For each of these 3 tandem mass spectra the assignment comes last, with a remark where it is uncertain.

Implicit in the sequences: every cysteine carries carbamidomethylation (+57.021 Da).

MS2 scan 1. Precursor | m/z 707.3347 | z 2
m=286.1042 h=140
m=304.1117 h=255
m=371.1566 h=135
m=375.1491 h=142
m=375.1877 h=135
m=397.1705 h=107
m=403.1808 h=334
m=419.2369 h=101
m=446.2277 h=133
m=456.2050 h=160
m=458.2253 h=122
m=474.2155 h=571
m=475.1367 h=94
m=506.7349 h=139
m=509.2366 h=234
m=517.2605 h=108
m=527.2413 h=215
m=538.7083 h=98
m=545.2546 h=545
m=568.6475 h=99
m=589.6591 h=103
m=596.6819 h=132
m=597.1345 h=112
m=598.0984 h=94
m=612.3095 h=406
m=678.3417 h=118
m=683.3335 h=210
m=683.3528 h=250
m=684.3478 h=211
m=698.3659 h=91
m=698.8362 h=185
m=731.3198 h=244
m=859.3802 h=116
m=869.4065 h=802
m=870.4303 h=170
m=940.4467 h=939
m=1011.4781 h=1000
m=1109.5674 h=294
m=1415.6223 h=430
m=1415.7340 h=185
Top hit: STDVAAGEAGGITQH
Reliability: 0.99
Modified residues: none | Molecular formula: C57H92N18O24 | Cleavages seen: 7 of 14 | From protein: Translation initiation factor IF-2 (infB, Q9AC25)
Identified fragments: 286.1042: b3-H2O, 304.1117: b3, 375.1877: a4, 403.1808: b4, 456.2050: b5-H2O, 474.2155: b5, 517.2605: a6, 527.2413: b6-H2O, 545.2546: b6, 612.3095: y6, 683.3528: y7, 731.3198: b8, 859.3802: b10, 869.4065: y9, 940.4467: y10, 1011.4781: y11

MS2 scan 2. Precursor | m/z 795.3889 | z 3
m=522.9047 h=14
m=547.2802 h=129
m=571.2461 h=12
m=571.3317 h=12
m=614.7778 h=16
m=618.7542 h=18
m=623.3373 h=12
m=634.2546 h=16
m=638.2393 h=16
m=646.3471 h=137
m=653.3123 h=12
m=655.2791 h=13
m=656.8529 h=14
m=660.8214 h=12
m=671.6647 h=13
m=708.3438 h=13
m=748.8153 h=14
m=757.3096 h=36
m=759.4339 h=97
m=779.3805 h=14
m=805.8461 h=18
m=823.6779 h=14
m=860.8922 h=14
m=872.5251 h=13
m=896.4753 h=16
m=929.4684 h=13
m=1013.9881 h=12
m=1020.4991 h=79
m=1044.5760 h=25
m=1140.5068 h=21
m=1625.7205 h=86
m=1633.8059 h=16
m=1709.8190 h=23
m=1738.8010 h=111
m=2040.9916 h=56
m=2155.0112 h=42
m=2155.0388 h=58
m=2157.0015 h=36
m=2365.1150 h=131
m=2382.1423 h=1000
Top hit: LNDPSSIQGGFNSGNLLVGDISR and an aluminium ion in place of three protons (+23.958 Da), position not fixed by the fragments
Reliability: 0.40
Other candidates: something else - 0.60
Identified fragments: 547.2802: y5, 638.2393: b6, 646.3471: y6, 759.4339: y7, 872.5251: y8, 1140.5068: b11, 1625.7205: b16, 1633.8059: y16, 1738.8010: b17, 2157.0015: y21

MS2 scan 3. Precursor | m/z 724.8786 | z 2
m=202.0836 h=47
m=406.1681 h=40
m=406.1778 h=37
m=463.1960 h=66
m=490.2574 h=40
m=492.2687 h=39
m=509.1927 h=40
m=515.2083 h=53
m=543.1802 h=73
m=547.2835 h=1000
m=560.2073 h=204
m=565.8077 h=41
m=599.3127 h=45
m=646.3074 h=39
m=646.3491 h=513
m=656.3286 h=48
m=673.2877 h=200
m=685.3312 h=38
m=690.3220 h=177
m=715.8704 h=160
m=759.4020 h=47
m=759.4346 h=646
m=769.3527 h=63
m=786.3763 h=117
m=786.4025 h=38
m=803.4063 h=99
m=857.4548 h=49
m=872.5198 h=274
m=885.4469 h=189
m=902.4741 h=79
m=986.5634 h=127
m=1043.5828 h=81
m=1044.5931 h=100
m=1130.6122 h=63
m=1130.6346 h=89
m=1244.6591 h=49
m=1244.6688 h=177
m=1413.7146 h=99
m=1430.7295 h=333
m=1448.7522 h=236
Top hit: GFNSGNLLVGDISR
Reliability: 0.99
Modified residues: none | Molecular formula: C62H101N19O21 | Cleavages seen: 9 of 13 | From protein: Vitamin B12 receptor (CCNA_01826, A0A0H3C7I0)
Identified fragments: 202.0836: int(NS), 406.1681: b4, 463.1960: b5, 490.2574: y4, 547.2835: y5, 560.2073: b6-NH3, 565.8077: y11(2+), 646.3491: y6, 673.2877: b7-NH3, 690.3220: b7, 715.8704: precursor-H2O(2+), 759.4346: y7, 786.3763: b8-NH3, 803.4063: b8, 872.5198: y8, 885.4469: b9-NH3, 902.4741: b9, 986.5634: y9, 1043.5828: y10, 1044.5931: y10 iso1, 1130.6122: y11, 1244.6591: y12, 1448.7522: precursor

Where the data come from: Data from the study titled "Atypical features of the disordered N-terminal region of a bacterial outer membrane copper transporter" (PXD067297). Sample organism: Caulobacter vibrioides NA1000. Caulobacter vibrioides strains with mutated or truncated PcoB (outer membrane copper transporter) and PcoA were compared by proteomics of periplasmic/outer membrane fractions. The study asks how the PcoB N-terminal domain affects PcoA and PcoB abundance and stability. Periplasmic/OM extraction with Zwittergent, FASP digestion with trypsin or trypsin/Glu-C, nanoElute C18 column, timsTOF Pro PASEF, Mascot search. Conditions of this sample: strain: NA1000; medium: PYE. Digestion: trypsin. Instrument for these spectra: timsTOF Pro.